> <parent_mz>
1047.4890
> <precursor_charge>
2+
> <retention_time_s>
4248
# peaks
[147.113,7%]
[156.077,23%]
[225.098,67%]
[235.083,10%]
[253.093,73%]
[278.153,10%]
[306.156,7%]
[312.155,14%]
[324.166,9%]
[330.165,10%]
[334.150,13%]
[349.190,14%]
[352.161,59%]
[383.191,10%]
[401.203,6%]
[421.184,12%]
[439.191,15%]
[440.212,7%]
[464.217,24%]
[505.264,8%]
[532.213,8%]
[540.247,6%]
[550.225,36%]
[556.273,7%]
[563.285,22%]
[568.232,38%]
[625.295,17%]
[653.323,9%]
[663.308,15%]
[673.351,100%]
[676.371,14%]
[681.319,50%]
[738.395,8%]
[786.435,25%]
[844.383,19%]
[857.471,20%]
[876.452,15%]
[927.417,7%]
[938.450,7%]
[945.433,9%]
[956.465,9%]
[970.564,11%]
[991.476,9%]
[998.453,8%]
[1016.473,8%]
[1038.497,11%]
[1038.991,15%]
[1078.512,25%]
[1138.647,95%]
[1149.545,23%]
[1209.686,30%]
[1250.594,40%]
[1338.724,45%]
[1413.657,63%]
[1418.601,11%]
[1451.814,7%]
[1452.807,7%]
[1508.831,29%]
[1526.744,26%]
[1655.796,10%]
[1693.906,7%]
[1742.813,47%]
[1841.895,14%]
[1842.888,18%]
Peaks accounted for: 147.113 [y1]; 278.153 [y2]; 349.190 [y3]; 464.217 [y4]; 563.285 [y5]; 676.371 [y6]; 876.452 [y8]; 991.476 [y9]; 1078.512 [y10]; 1149.545 [y11]; 1250.594 [y12]; 1413.657 [y13]; 1526.744 [y14]; 1655.796 [y15]; 1742.813 [y16]; 1841.895 [y17]; 253.093 [b2]; 352.161 [b3]; 439.191 [b4]; 568.232 [b5]; 681.319 [b6]; 844.383 [b7]; 945.433 [b8]; 1016.473 [b9]; 1418.601 [b13]; 235.083 [b2-H2O]; 334.150 [b3-H2O]; 421.184 [b4-H2O]; 550.225 [b5-H2O]; 663.308 [b6-H2O]; 927.417 [b8-H2O]; 998.453 [b9-H2O]; 225.098 [a2]; 324.166 [a3]; 653.323 [a6]; 312.155 [SEI-H2O internal]; 330.165 [SEI internal]; 1842.888 [y17 isotope]
Candidates:
#1 N(deam)HVSEIYTASDAEIVDAMK - 0.99
Molecular formula: C89H140N22O34S
Calculated monoisotopic mass: 2092.9623 Da
Intensity explained: 63%
Cleavages seen: 16 of 18
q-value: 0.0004
Observed mass: 2092.963 Da

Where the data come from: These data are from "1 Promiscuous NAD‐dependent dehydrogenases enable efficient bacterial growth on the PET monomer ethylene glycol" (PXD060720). The biological material was derived from Paracoccus denitrificans SD1. Sample details: material: cells. Proteolytic enzyme: trypsin. Fragmentation by HCD; spectra measured on Orbitrap Exploris 480.